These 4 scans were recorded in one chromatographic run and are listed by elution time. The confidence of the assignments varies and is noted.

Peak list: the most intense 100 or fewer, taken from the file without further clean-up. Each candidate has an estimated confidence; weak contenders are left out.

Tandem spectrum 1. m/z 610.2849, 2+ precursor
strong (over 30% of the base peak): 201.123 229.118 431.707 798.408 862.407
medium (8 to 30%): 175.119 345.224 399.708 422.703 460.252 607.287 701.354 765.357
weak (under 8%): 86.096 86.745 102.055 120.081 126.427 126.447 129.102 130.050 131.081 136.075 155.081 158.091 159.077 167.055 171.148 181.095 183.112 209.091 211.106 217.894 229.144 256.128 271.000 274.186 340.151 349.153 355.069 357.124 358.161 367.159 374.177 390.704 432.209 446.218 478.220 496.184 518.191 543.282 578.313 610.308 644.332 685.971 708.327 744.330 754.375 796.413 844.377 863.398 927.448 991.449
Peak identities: y1 (175.119), y2 (274.186), y3 (345.224), y4 (460.252), y5 (607.287), y6 (708.327), y7 (765.357), y8 (862.407), y8^2+ (431.707), y9 (991.449), b2 (229.118), b3 (358.161), y1-17 (158.091), y6-64 (644.332), y7-64 (701.354), y7-18^2+ (374.177), y8-64 (798.408), y8-64^2+ (399.708), y8-18^2+ (422.703), y9-64 (927.448), b2-18 (211.106), b3-18 (340.151), a2 (201.123), internal GT-28 (131.081), internal PG (155.081), internal GT (159.077), internal PGT (256.128), internal PGTM[+15.9949]D (518.191), imm(L/I) (86.096), imm(E) (102.055), y8^2+ M+1 (432.209)
Candidate: DLEPGTM[+15.9949]DAVR - 99%

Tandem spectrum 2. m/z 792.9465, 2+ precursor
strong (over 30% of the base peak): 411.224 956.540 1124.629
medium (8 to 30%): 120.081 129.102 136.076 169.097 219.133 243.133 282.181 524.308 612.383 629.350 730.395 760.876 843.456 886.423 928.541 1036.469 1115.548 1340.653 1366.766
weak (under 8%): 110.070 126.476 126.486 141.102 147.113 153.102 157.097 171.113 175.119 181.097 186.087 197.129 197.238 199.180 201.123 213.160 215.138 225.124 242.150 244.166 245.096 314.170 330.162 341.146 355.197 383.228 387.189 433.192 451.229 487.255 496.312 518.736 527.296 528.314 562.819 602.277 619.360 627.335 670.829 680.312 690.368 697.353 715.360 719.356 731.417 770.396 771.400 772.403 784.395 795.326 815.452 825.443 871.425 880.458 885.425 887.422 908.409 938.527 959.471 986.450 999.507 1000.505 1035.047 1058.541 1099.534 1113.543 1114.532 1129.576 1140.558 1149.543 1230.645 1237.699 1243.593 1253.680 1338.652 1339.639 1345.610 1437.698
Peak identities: y2 (219.133), y6 (629.350), b5 (528.314), b8 (843.456), b9 (956.540), b10^2+ (527.296), b11 (1124.629), b11^2+ (562.819), b12^2+ (619.360), b13 (1366.766), y2-18 (201.123), y3-18 (330.162), b8-18 (825.443), b9-18 (938.527), b14-18^2+ (731.417), a9 (928.541), internal IPA (282.181), internal ALE (314.170), internal ASDI (387.189), internal PALE (411.224), internal PALEI (524.308)
Candidate: KISQASDIIPALEIS - 99%

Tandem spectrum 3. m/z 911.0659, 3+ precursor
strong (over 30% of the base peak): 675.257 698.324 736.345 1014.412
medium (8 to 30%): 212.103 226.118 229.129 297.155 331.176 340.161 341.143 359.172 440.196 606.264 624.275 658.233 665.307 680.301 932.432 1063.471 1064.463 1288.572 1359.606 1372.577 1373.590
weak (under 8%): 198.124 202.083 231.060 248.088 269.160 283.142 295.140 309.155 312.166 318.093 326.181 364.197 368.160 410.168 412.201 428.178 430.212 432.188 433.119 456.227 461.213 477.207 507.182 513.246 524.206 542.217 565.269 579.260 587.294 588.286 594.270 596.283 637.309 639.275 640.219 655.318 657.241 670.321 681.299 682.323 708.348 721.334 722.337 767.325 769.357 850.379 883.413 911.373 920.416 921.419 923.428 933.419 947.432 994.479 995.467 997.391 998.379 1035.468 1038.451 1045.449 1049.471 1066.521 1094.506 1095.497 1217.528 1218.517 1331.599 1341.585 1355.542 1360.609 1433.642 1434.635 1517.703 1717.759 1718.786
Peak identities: y2 (248.088), y7 (675.257), y11 (1014.412), y15 (1372.577), b3 (368.160), b7 (624.275), b8 (721.334), b11 (932.432), b12 (1063.471), b14 (1217.528), b15 (1288.572), b16 (1359.606), b20 (1717.759), y2-17 (231.060), y3-17 (318.093), y4-17 (433.119), y7-18 (657.241), y7-17 (658.233), y11-17 (997.391), y15-17 (1355.542), b7-18 (606.264), b12-18 (1045.449), b16-18 (1341.585), a2 (283.142), a3 (340.161), a7 (596.283), a12 (1035.468), internal QP-28 (198.124), internal SN (202.083), internal PGG (212.103), internal QP (226.118), internal PGAA (297.155), internal PPGG (309.155), internal PGAD (341.143), internal PGGF (359.172), internal PGADS (428.178), internal PPGGM (440.196), internal PGGFP (456.227), internal PGGFPG (513.246), internal PGADSN (542.217), b8 M+1 (722.337), b16 M+1 (1360.609), y15 M+1 (1373.590)
Candidate: FYGAGGAPPGGMPGAAPGGFPGGQPGADSND - 90%

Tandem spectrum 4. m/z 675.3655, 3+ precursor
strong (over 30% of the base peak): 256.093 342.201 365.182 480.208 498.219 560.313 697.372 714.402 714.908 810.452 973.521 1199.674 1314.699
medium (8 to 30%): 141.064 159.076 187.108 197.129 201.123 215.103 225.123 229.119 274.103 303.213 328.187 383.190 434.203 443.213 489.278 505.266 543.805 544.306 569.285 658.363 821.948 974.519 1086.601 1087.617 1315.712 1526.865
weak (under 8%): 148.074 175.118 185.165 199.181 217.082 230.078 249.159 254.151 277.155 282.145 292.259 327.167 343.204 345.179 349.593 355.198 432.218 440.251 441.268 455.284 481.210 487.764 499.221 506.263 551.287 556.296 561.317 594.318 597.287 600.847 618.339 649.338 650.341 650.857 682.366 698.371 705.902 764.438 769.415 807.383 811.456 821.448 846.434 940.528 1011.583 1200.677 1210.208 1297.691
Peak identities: y2 (303.213), y4 (489.278), y5 (560.313), y6 (697.372), y7 (810.452), y8 (973.521), y9 (1086.601), y9^2+ (543.805), y10 (1199.674), y12^2+ (714.402), y13 (1526.865), y14^2+ (821.448), b2 (225.123), b3 (282.145), b4 (383.190), b5 (498.219), b6 (597.287), y11-17 (1297.691), b4-18 (365.182), b5-18 (480.208), b8-18 (807.383), a2 (197.129), a3 (254.151), a4 (355.198), internal GT-18 (141.064), internal GT (159.076), internal DV-28 (187.108), internal ID-28 (201.123), internal DV (215.103), internal TD (217.082), internal ID (229.119), internal LY-28 (249.159), internal GTD-18 (256.093), internal GTD (274.103), internal LY (277.155), internal DVI (328.187), internal IDI (342.201), internal VIDI (441.268), internal DVID (443.213), internal IDIL (455.284), internal DILY (505.266), internal IDI M+1 (343.204), b5-18 M+1 (481.210), b5 M+1 (499.221), y5 M+1 (561.317), y6 M+1 (698.371), y7 M+1 (811.456), y8 M+1 (974.519), y10 M+1 (1200.677)
Candidate: [-18.0106]-ELGTDVIDILYLHAADRK - 75%; or anything else - 25%

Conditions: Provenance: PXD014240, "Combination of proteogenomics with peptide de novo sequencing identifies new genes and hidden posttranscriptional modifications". The material is from Sordaria macrospora. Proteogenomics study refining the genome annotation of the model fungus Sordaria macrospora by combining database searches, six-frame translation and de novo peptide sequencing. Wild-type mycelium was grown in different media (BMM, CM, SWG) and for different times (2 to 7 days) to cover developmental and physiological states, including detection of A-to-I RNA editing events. The sample: strain: R19027 (wild type); genotype: wild type; genome: PRJNA391581; material: mycelium; time: 7 days; medium: BMM liquid medium; method: trypsin digestion, pH 8. Protein cleavage by trypsin.